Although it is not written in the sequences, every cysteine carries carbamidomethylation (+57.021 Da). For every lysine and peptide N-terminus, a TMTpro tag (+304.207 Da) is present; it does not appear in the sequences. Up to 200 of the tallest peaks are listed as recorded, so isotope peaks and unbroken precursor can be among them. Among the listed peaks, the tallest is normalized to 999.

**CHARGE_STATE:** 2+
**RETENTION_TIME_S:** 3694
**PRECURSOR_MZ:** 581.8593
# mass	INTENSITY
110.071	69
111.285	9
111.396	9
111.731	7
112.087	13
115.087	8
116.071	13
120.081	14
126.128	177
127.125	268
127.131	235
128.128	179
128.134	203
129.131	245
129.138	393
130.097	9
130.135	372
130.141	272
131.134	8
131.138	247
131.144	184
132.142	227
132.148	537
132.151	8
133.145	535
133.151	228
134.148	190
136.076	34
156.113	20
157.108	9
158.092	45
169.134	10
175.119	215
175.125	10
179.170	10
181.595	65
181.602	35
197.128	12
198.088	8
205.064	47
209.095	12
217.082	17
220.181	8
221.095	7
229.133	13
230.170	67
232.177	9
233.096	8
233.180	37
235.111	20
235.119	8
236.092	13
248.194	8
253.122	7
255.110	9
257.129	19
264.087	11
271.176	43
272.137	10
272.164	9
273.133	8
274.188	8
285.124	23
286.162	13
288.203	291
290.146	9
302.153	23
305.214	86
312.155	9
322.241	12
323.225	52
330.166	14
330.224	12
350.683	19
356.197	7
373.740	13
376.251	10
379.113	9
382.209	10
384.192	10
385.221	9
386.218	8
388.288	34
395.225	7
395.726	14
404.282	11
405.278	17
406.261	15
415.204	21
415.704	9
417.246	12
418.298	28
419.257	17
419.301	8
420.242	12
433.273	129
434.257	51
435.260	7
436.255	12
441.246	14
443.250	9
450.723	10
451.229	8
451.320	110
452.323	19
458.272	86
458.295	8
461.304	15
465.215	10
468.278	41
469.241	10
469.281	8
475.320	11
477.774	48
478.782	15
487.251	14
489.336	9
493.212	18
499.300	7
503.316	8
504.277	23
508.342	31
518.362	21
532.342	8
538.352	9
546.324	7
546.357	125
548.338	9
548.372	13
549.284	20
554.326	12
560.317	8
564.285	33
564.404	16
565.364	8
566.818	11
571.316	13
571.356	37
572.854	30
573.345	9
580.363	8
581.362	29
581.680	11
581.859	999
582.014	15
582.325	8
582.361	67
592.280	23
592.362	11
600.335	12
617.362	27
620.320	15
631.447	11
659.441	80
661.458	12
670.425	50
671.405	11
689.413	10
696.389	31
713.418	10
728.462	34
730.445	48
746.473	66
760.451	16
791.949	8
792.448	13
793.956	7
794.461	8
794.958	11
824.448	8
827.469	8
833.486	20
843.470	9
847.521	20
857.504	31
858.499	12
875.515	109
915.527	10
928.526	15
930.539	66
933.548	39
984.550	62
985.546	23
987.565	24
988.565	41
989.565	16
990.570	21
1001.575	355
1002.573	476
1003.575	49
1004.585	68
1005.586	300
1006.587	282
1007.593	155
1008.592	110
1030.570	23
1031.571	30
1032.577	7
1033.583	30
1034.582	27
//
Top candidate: QIISELR, 99%
Mods: only the fixed ones; Elemental formula: C45[13C]7H92N12[15N]2O15; Intensity explained: 62%; From protein: Cytochrome P450 7B1 (Cyp7b1, Q60991); Position in protein: 205-211; Precursor neutral mass: 1161.704 Da
Identified fragments:
| m/z | ion |
|---|---|
| 581.859 | precursor(2+) |
| 132.148 | reporter |
| 133.145 | reporter |
| 129.138 | reporter |
| 130.135 | reporter |
| 288.203 | y2 |
| 130.141 | reporter |
| 127.125 | reporter |
| 131.138 | reporter |
| 129.131 | reporter |
| 127.131 | reporter |
| 133.151 | reporter |
| 132.142 | reporter |
| 175.119 | y1 |
| 128.134 | reporter |
| 134.148 | reporter |
| 131.144 | reporter |
| 128.128 | reporter |
| 126.128 | reporter |
| 433.273 | b1 |
| 546.357 | b2 |
| 875.515 | b5 |
| 305.214 | cleaved tag |
| 659.441 | b3 |
| 582.361 | precursor(2+) M+1 |
| 746.473 | b4 |
| 730.445 | y6 |
| 158.092 | y1-NH3 |
| 271.176 | y2-NH3 |
| 728.462 | b4-H2O |
| 857.504 | b5-H2O |
| 572.854 | precursor-H2O(2+) |
| 617.362 | y5 |
| 504.277 | y4 |
| 518.362 | a2 |
| 847.521 | a5 |
| 405.278 | a1 |
| 487.251 | y4-NH3 |
| 330.166 | internal ISE |
| 112.087 | Imm-R-NH3 |
| 600.335 | y5-NH3 |
| 417.246 | y3 |
| 631.447 | a3 |
| 713.418 | y6-NH3 |
| 312.155 | internal ISE-H2O |
| 573.345 | precursor-NH3(2+) |
| 443.250 | internal IISE |
| 157.108 | y1-H2O |
| 132.151 | reporter |
| 131.134 | reporter |

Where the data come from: The sample was sourced from Mus musculus. The sample: material: liver; mixed channels: liver from 8 mouse strains (129S1/SvImJ, A/J, C57BL/6J, CAST/EiJ, NOD/ShiLtJ, NZO/HlLtJ, PWK/PhJ, WSB/EiJ). Enzymatic digestion was performed using trypsin. Fragmentation was carried out by HCD, with Orbitrap Eclipse as the instrument.